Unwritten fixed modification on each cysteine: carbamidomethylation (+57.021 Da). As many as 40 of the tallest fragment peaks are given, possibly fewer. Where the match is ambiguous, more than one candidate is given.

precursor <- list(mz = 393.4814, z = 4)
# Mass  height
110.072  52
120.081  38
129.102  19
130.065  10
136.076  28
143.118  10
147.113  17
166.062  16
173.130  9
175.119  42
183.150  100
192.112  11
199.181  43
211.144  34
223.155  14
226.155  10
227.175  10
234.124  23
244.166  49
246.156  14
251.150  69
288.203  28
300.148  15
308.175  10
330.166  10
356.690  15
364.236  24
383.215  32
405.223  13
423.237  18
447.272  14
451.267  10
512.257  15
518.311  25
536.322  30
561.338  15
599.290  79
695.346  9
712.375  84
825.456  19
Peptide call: LHITALPILSEHAR
Estimated probability: 0.99
Modifications: none; Elemental formula: C71H119N21O19; Calculated monoisotopic mass: 1569.8991 Da; Matched intensity: 70%; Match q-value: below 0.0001; Protein: 60S ribosome subunit biogenesis protein NIP7 (NCU00105, Q7RYM3); Protein positions: 82-95; Organism: Neurospora crassa; Precursor neutral mass: 1569.896 Da
Identified fragments:
mz,ion
110.072,imm(H)
175.119,y1
183.150,internal LP-CO
192.112,y3^2+
199.181,internal IL-CO
211.144,internal LP
223.155,a2
227.175,internal IL
246.156,y2
251.150,b2
300.148,y5^2+
308.175,y8^3+
330.166,internal LSE
356.690,y6^2+
364.236,b3
383.215,y3
423.237,internal HITA
447.272,b4-H2O
512.257,y4
536.322,b5
599.290,y5
695.346,y6-NH3
712.375,y6
825.456,y7

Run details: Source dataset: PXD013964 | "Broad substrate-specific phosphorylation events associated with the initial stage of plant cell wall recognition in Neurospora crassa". The sample was prepared from Neurospora crassa. Conditions of this sample: strain: FGSC 2489; genotype: wild type; medium: Vogel's salts, pre-grown on 2% sucrose; treatment: D-galacturonic acid + L-rhamnose; dose: 1 mM each; time: 2 minute. Enzymatic digestion was performed using trypsin. The mass spectrometer used for acquisition was Q Exactive.